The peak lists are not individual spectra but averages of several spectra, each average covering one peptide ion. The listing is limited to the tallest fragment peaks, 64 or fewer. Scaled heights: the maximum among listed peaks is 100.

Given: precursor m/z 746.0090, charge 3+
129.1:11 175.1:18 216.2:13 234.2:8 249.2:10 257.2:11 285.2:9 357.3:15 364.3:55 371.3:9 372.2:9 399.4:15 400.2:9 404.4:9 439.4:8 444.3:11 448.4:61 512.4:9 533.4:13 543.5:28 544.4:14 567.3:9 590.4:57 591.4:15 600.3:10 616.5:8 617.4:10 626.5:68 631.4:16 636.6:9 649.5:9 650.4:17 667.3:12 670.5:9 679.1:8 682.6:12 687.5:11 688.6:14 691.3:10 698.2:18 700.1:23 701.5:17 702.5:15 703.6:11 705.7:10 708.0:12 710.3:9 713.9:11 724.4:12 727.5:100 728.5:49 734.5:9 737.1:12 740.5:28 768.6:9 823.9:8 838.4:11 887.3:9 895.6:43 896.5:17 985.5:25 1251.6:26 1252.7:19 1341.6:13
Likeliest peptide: NSQNEQHFPGSDPAHGSATVR
Posterior probability: 0.99
Formula: C92H138N32O34 | Monoisotopic mass: 2235.0053 Da | Share of listed intensity explained: 57% | Order not shown by the fragments: N1-Q3, E5-Q6, P9-D12, P13-A14, S17-V20
Fragment matches:
175.1: y1
533.4: y5
590.4: y6
727.5: y7
364.3: y7++
895.6: y9
448.4: y9++
1251.6: y13
626.5: y13++
700.1: y14++
768.6: y15++
636.6: y18+++
444.3: b4
838.4: b7
985.5: b8
1341.6: b12
257.2: y2-NH3
357.3: y3-H2O
591.4: y6 M+1
728.5: y7 M+1
896.5: y9 M+1
1252.7: y13 M+1

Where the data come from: The sample material stems from Zea mays. Fragmentation used: HCD. Fragment tolerance: 0.5 m/z.